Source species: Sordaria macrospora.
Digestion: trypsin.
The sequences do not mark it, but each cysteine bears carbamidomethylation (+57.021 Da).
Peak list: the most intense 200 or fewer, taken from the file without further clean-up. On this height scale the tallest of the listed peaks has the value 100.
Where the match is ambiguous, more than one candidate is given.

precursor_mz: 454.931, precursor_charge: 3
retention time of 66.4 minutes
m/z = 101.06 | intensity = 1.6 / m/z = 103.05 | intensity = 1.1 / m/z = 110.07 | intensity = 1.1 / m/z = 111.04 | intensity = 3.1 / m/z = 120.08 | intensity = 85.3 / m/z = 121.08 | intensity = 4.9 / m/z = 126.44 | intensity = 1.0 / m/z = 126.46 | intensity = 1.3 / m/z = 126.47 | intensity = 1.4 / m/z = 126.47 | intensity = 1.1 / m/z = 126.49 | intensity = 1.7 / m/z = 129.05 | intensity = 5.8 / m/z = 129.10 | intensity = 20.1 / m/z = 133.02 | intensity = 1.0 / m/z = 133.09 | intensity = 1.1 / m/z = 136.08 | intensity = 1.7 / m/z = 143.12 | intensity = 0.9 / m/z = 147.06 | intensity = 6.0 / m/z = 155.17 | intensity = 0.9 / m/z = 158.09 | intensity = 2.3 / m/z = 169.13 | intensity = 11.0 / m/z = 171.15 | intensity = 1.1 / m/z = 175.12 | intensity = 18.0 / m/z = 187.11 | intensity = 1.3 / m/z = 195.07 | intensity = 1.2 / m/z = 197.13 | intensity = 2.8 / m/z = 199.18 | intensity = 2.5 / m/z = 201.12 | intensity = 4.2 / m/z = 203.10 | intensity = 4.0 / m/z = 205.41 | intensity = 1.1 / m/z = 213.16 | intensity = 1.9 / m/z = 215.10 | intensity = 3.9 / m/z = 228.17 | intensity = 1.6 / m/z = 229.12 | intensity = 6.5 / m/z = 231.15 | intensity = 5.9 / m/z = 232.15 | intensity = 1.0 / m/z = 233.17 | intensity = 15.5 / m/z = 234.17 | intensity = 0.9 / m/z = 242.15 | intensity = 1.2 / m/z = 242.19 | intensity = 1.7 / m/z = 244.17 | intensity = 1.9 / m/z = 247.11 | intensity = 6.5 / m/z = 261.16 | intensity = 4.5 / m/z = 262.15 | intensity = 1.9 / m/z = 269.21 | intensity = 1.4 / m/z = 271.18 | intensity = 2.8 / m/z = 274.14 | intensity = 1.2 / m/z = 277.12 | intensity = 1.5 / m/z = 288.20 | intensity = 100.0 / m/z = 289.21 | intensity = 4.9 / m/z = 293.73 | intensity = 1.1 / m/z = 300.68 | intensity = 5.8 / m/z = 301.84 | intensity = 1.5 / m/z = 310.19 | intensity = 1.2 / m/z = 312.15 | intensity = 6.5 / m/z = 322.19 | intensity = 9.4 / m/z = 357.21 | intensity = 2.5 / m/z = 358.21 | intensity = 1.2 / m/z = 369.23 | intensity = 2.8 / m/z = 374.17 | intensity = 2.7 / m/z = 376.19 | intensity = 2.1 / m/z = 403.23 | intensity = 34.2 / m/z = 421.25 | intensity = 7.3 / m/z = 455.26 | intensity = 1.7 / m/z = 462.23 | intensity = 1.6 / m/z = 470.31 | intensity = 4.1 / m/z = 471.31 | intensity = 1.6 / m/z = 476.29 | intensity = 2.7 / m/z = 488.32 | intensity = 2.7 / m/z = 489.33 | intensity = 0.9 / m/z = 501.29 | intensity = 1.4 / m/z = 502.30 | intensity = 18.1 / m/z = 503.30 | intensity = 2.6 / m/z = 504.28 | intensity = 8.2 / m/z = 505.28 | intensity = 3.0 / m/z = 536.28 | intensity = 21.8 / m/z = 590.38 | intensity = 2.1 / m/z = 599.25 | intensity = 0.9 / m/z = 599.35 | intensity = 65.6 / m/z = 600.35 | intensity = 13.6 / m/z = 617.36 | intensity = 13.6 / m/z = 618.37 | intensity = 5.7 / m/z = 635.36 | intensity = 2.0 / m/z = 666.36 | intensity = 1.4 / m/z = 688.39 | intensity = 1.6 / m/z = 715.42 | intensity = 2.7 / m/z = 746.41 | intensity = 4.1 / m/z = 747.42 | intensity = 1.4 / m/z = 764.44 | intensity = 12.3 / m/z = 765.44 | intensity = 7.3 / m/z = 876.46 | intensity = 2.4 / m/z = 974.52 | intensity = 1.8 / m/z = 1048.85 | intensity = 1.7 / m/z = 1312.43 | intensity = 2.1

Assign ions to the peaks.
175.12 y1 | 288.20 y2 | 403.23 y3 | 502.30 y4 | 599.35 y5 | 746.41 y6 | 261.16 b2 | 488.32 b4 | 617.36 b5 | 764.44 b6 | 158.09 y1-NH3 | 271.18 y2-NH3 | 470.31 b4-H2O | 233.17 a2 | 169.13 internal-PV-CO | 187.11 internal-VD-CO | 197.13 internal-PV | 201.12 internal-VE-CO | 215.10 internal-VD | 228.17 internal-KV | 229.12 internal-VE | 242.19 internal-LK | 277.12 internal-EF | 312.15 internal-PVD | 374.17 internal-EFP | 376.19 internal-VEF | 504.28 internal-KVEF | 120.08 imm(F) | 121.08 imm(F) 13C | 234.17 a2 13C | 289.21 y2 13C | 471.31 b4-H2O 13C | 489.33 b4 13C | 600.35 y5 13C | 618.37 b5 13C | 747.42 y6 13C | 765.44 b6 13C

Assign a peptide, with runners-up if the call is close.
FLKVEFPVDIR, 99%

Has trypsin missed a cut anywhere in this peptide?
Yes; the enzyme missed 1, after K3.

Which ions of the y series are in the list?
y1, y2, y3, y4, y5 and y6.

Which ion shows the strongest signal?
m/z 288.20 represents y2, namely the last 2 residues (IR), charge 1+.

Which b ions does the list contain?
b2, b4, b5 and b6.